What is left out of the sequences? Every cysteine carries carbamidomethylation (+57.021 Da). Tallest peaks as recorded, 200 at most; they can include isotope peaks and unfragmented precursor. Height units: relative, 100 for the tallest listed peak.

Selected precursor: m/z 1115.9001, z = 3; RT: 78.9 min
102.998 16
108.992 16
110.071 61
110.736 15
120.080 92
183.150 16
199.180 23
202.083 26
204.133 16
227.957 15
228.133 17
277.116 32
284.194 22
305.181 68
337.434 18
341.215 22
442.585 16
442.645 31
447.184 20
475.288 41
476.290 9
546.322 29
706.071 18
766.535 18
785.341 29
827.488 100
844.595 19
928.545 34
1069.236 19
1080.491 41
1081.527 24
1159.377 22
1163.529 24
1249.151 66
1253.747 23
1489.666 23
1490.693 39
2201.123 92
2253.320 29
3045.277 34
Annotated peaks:
120.080 → immonium F
204.133 → y2
305.181 → y3
475.288 → y5
476.290 → y5 isotope
546.322 → y6
827.488 → y9
928.545 → y10
2201.123 → y22
Ranking:
1. VSFESNSVPPTPPASGPYDFVEITPLAAGITGK - tentative, 60%
Neutral mass: 3344.678 Da

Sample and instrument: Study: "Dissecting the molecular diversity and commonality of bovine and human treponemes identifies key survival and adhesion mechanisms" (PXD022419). Recorded for this sample: material: cell pellet. enzyme=trypsin. The mass spectrometer used for acquisition was Q Exactive.